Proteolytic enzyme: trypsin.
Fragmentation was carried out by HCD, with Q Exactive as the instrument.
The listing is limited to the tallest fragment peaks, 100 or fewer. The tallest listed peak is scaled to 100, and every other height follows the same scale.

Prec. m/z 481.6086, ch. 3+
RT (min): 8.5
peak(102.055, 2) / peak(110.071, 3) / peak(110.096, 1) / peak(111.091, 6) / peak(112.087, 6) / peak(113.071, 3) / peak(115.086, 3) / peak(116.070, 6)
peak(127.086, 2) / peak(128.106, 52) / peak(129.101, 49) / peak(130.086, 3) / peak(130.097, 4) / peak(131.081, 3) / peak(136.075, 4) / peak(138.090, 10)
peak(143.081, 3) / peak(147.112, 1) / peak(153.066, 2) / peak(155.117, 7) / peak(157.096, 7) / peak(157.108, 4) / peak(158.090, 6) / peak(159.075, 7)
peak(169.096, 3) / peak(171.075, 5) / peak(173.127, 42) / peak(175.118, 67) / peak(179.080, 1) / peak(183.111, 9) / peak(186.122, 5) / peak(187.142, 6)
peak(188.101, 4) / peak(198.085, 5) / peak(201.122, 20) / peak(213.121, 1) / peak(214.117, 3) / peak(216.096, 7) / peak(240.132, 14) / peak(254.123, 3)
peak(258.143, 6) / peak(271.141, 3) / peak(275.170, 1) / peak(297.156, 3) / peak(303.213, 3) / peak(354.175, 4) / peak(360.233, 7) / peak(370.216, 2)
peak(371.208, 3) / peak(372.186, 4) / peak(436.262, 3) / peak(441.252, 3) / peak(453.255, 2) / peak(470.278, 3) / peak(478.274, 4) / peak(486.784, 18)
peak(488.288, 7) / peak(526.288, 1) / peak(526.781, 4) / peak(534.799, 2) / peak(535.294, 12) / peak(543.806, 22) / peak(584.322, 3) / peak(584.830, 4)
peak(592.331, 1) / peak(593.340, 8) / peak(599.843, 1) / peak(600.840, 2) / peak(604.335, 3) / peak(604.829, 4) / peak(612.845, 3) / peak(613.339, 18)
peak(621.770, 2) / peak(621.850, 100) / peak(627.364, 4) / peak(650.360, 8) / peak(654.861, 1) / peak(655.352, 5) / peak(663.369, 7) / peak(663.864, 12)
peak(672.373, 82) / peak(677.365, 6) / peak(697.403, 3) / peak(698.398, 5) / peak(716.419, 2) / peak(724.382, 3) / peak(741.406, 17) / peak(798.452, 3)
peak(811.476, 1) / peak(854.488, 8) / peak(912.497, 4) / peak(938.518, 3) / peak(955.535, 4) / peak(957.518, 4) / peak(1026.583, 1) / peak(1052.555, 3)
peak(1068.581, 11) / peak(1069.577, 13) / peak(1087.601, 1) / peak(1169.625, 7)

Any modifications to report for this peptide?
No reportable modification.

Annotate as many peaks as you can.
{"y1+": 175.12, "y2+": 303.21, "y3+": 360.23, "y4+": 488.29, "y7++": 436.26, "y8++": 486.78, "y9++": 543.81, "y10++": 593.34, "y11++": 621.85, "y12++": 672.37, "b2+": 201.12, "b3+": 258.14, "y1-H2O+": 157.11, "y1-NH3+": 158.09, "y4-H2O+": 470.28, "y5-NH3+": 627.36, "y6-NH3+": 741.41, "y6-NH3++": 371.21, "y7-NH3+": 854.49, "y9-NH3+": 1069.58, "y9-H2O++": 534.80, "y9-NH3++": 535.29, "y10-NH3++": 584.83, "y11-H2O++": 612.85, "y11-NH3++": 613.34, "y12-H2O++": 663.37, "y12-NH3++": 663.86, "b2-H2O+": 183.11, "b3-H2O+": 240.13, "a2+": 173.13, "internal GV-CO": 129.10, "internal TG-CO": 131.08, "internal GV": 157.10, "internal TG": 159.08, "internal GK": 186.12, "internal NT-CO": 188.10, "internal NT-H2O": 198.09, "internal VN": 214.12, "internal NT": 216.10, "internal TGVN": 372.19, "Imm-R-NH3": 112.09}

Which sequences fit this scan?
* VTGVNTINRQGKR [99%]

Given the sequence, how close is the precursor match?
The error is -5.1 ppm, given a calculated m/z of 481.6111.

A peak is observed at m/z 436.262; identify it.
m/z 436.262 is y7++: the last 7 residues (INRQGKR), charge 2+.